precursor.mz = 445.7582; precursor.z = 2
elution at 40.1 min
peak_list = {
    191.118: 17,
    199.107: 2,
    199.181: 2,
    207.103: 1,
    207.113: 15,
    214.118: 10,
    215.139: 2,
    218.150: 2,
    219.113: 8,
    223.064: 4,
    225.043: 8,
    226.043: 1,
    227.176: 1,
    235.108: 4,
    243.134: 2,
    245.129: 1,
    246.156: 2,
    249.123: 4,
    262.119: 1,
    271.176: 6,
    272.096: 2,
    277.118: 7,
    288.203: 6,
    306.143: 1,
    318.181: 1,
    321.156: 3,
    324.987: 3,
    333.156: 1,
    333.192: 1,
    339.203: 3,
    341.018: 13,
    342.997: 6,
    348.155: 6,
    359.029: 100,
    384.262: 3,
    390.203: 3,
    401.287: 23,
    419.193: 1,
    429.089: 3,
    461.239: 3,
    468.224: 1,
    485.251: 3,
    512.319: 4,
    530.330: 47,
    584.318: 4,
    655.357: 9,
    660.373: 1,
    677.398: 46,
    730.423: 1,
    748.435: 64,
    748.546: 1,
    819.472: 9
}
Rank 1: AAAFELIR
Probability correct: 0.99
Close rivals: none
Mods: none; Elemental formula: C41H67N11O11; Intensity explained: 59%; Bonds covered: 6 of 7; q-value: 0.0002; From protein: ATP-dependent DNA helicase RecG (recG, Q8KC51); Location: 666-673; Taxon: Chlorobaculum tepidum; Order not fixed by the main ion series: I7-R8
Assignments: 288.203 -> y2+, 401.287 -> y3+, 530.330 -> y4+, 677.398 -> y5+, 339.203 -> y5++, 748.435 -> y6+, 819.472 -> y7+, 214.118 -> b3+, 271.176 -> y2-NH3+, 384.262 -> y3-NH3+, 512.319 -> y4-H2O+, 660.373 -> y5-NH3+, 730.423 -> y6-H2O+, 191.118 -> int AF-CO, 199.181 -> int LI-CO, 215.139 -> int EL-CO, 219.113 -> int AF, 227.176 -> int LI, 243.134 -> int EL, 249.123 -> int FE-CO, 277.118 -> int FE, 348.155 -> int AFE, 390.203 -> int FEL, 419.193 -> int AAFE, 461.239 -> int AFEL
Probably co-isolated: SFAVFYR [z=2] - 235.108 -> b2+, 306.143 -> b3+, 485.251 -> y3+, 584.318 -> y4+, 655.357 -> y5+

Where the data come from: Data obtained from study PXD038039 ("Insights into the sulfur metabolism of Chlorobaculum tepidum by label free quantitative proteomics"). Sampled organism(s): Chlorobaculum tepidum TLS. Conditions of this sample: material: extracellular sulfur globules; time: 40 hours post incubation. The peptides come from proteins digested with trypsin. Tandem mass spectra were obtained by HCD.